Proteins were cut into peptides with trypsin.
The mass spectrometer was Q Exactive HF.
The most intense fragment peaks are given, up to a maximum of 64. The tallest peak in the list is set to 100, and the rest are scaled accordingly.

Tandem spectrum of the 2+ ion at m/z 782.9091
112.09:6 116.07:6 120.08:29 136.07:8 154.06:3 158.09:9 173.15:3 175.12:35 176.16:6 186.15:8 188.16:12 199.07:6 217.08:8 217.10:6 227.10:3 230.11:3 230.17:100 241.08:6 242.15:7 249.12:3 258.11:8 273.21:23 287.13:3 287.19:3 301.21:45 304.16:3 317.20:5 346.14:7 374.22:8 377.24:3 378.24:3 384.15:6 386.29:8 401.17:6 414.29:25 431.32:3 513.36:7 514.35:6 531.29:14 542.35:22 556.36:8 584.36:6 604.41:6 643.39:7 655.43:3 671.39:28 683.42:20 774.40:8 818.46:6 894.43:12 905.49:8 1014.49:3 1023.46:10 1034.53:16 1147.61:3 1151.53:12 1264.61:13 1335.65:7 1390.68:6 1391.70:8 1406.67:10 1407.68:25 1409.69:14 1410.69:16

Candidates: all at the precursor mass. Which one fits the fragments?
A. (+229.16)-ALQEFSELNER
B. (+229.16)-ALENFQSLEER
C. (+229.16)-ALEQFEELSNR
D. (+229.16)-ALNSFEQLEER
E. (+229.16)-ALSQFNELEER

Answer: A ((+229.16)-ALQEFSELNER). For the b and y ions, the match counts are 15 for A, 7 for B, 9 for C, 7 for D and 7 for E.

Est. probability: 99%
Ions assigned: 230.17 = tag ion, 301.21 = b1, 175.12 = y1, 120.08 = imm(F), 671.39 = b4, 414.29 = b2, 273.21 = a1, 542.35 = b3, 1034.53 = b7, 531.29 = y4, 1264.61 = y10, 1151.53 = y9, 894.43 = y7, 1023.46 = y8, 158.09 = y1-NH3, 386.29 = a2, 774.40 = parent-NH3++, 905.49 = b6, 258.11 = internal QE, 217.08 = internal SE, 242.15 = internal LQ, 643.39 = a4, 199.07 = internal SE-H2O, 514.35 = a3, 818.46 = b5, 401.17 = y3-NH3, 112.09 = imm(R-NH3), 287.13 = y2-NH3, 230.11 = internal QE-CO, 1147.61 = b8, 304.16 = y2